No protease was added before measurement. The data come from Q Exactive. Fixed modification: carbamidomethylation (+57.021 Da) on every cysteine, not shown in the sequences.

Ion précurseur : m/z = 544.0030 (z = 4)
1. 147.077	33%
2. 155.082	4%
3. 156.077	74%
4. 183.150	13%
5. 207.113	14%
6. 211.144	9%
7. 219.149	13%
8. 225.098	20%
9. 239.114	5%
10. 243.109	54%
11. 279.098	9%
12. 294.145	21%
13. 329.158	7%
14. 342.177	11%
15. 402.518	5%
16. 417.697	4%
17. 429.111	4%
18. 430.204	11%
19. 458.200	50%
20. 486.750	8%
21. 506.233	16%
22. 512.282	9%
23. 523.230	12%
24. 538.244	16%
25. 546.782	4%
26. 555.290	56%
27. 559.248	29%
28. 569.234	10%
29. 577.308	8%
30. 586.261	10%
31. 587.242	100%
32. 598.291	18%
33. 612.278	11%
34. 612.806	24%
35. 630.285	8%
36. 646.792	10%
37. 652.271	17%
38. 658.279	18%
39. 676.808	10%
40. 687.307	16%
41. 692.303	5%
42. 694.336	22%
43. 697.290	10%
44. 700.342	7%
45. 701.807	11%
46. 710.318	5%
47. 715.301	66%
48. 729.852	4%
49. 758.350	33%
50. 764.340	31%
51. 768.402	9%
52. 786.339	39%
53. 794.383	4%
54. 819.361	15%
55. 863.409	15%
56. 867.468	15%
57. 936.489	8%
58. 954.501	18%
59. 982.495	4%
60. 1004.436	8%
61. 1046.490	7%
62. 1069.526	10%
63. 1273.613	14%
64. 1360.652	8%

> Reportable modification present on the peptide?
The answer is no.

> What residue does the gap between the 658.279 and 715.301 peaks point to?
The peaks are 57.022 apart, matching glycine (G) with residue mass 57.021.

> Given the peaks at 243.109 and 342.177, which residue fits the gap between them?
The spacing of 99.068 matches valine (V), whose residue mass is 99.068.

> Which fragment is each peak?
ion	m/z
b5	587.242
y1	156.077
b7	715.301
y11^2+	555.290
y2	243.109
b4	458.200
b8	786.339
a5	559.248
y12^2+	612.806
y13^2+	694.336
y2-H2O	225.098
b6	658.279
PRTADG internal	598.291
a7	687.307
a4	430.204
y3	342.177
b5-H2O	569.234
b7-H2O	697.290
YD internal	279.098
y5	512.282
a6	630.285
b3	329.158
y14^2+	729.852
GP internal	155.082

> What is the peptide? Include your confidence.
RDGEEAGAYDGPRTADGIVSH, confident

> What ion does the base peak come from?
At m/z 587.242: b5, corresponding to the first 5 residues (RDGEE), charge 1+.

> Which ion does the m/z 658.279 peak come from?
The peak at m/z 658.279 belongs to b6, i.e. the first 6 residues (RDGEEA), charge 1+.